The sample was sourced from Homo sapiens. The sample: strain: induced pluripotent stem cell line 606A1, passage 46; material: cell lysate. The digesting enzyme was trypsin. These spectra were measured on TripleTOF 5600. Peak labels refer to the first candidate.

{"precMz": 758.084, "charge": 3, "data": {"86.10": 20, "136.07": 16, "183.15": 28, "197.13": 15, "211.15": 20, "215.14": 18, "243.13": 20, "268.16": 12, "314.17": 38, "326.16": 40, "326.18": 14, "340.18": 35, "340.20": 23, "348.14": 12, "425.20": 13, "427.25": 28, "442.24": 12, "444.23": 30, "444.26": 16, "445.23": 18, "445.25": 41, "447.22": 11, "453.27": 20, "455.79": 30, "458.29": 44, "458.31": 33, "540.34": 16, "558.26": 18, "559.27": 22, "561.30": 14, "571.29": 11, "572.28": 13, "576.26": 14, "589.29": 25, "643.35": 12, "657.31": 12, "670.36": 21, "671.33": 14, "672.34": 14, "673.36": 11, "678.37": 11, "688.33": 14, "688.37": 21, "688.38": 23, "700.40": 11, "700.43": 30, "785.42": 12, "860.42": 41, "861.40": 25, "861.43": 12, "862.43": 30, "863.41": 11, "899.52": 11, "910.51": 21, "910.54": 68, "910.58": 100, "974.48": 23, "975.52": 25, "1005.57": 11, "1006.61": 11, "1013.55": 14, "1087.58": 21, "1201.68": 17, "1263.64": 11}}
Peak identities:
y4 458.29
y6 +EI 700.43
y8 +PI 910.58
y8^2 455.79
b4 442.24
b5 +F 589.29
b6 +V 688.37
b7 +P 785.42
b11 1263.64
b4-17 425.20
b5-18 571.29
b5-17 572.28
b6-18 670.36
b6-17 671.33
int(LAE) 314.17
int(AEFV) 447.22
int(PIEI) 453.27
int(PLDYS) 576.26
imm. L/I 86.10
Peptide call: QLAEFVPLDYSVPIEIPTIK (90%)
PTMs: none; Calculated mass: 2271.2402 Da; Backbone bonds with an ion: 8 of 19; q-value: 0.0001; Protein match: Large ribosomal subunit protein mL65 (MRPS30, Q9NP92)